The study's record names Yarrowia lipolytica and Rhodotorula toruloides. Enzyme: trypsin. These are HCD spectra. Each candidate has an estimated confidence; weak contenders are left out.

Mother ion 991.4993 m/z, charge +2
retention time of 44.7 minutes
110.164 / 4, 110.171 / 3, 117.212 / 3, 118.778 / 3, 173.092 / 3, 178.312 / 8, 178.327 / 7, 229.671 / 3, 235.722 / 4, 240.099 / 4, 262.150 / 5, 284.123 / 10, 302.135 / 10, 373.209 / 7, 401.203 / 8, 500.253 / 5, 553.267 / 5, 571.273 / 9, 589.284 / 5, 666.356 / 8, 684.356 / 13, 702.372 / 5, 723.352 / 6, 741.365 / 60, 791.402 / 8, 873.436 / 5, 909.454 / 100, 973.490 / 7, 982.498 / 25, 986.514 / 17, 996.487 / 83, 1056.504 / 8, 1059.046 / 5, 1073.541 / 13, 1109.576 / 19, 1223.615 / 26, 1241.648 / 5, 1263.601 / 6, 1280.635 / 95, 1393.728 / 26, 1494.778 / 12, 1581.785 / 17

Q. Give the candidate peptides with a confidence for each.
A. ATEVSTLGNLSPAPGSTHSR
Assignment confidence: high, 99%

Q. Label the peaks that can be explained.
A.
y9	909.454
y13	1280.635
y10	996.487
y7	741.365
y12	1223.615
y14	1393.728
prec-H2O(2+)	982.498
y11	1109.576
y16	1581.785
b10	986.514
b7-H2O	684.356
b11	1073.541
y15	1494.778
b3-H2O	284.123
b3	302.135
b6-H2O	571.273
y16(2+)	791.402
b4	401.203
b11-NH3	1056.504
a4	373.209
y7-H2O	723.352
y13-NH3	1263.601
b6	589.284
b9	873.436
b7	702.372
y4	500.253
y2	262.150
b13	1241.648
b2	173.092

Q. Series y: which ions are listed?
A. y2, y4, y7, y9, y10, y11, y12, y13, y14, y15 and y16.

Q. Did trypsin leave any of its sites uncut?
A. None present.